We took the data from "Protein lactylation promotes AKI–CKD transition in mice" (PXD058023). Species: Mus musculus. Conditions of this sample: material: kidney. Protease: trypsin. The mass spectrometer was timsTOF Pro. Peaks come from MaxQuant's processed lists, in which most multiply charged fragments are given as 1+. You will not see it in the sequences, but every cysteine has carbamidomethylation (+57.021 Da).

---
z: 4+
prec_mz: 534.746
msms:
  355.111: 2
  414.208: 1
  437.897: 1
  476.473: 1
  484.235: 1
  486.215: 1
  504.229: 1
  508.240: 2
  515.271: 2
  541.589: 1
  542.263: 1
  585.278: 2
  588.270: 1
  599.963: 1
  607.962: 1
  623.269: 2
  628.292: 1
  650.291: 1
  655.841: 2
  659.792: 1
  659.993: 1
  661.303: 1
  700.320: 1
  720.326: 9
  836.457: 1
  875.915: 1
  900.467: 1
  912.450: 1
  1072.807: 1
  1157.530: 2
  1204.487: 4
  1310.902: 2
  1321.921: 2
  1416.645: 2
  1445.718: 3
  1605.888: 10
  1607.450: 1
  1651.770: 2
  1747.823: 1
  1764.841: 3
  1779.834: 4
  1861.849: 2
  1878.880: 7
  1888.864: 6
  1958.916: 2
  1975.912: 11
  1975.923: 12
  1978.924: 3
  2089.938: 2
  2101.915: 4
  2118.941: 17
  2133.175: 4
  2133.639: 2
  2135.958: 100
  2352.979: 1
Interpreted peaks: y4 486.22, y5 623.27, y6 720.33, y14 1764.84, y15 1878.88, y16 1975.92, b9 1204.49, b11 1416.65, y14-NH3 1747.82, y15-NH3 1861.85, y16-NH3 1958.92, b3-NH3 355.11, b10-H2O^2 650.29, b11-NH3^2 700.32, parent 2135.96
Leading candidate: CPNCGTHYK(hib)LVPHQMAH
Est. probability: 35%
Runners-up: other [65%]
Measured neutral mass: 2134.955 Da